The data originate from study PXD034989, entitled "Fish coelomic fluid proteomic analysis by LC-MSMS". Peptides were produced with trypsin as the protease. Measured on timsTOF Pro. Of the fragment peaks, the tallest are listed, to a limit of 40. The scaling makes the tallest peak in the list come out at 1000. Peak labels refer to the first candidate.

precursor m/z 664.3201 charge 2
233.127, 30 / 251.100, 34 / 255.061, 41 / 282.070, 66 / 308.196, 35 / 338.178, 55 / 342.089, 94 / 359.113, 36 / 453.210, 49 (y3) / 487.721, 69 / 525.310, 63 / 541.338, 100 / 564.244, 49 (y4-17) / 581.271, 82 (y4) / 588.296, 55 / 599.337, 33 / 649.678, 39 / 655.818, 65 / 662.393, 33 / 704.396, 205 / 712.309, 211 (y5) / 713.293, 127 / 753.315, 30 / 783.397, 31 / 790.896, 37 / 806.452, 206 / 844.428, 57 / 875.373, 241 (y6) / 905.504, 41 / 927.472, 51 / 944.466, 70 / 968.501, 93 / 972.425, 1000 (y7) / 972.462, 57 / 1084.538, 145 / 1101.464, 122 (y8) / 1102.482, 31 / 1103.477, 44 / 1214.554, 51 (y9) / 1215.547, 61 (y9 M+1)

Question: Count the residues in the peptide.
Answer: 10 amino acid residues.

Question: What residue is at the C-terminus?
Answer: The residue is arginine (R).

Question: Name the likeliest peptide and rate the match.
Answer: LLEPYMQDYR
Certainty: 99%
Lower-ranked matches: none in contention

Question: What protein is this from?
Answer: Apolipoprotein A-Ib (LOC109093190, A0A8C1JCT3, Cyprinus carpio), residues 212 to 221; the same sequence is also encoded elsewhere (other genes: 9).